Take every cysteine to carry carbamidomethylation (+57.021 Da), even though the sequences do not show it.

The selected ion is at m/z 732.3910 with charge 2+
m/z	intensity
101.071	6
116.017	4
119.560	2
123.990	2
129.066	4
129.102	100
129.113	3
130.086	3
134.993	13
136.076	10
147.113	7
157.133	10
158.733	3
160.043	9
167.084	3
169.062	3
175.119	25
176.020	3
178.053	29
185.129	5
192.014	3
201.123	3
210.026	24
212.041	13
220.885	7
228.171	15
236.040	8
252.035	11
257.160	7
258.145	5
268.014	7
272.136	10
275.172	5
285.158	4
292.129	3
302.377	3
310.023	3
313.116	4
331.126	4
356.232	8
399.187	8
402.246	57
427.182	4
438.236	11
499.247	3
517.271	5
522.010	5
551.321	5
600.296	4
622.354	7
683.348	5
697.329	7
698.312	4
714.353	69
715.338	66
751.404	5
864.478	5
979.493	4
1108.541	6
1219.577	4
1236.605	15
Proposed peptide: VKQEDLEALYQK
Confidence: confident
Mods: none
Formula: C65H106N16O22
Calculated monoisotopic mass: 1462.7668 Da
Precursor error: +0.5 ppm
Matched intensity: 34%
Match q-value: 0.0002
Measured neutral mass: 1462.767 Da
Order not shown by the fragments: V1-K2
Annotated peaks:
- 101.071: imm(Q)
- 129.102: y1-H2O
- 130.086: y1-NH3
- 136.076: imm(Y)
- 147.113: y1
- 228.171: b2
- 257.160: y2-H2O
- 258.145: y2-NH3
- 275.172: y2
- 356.232: b3
- 438.236: y3
- 551.321: y4
- 600.296: b5
- 622.354: y5
- 751.404: y6
- 864.478: y7
- 979.493: y8
- 1108.541: y9
- 1219.577: y10-NH3
- 1236.605: y10

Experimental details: The digest was prepared with trypsin. Spectra from Orbitrap Fusion. Fragments with a clear isotope pattern were recalculated as singly charged ions.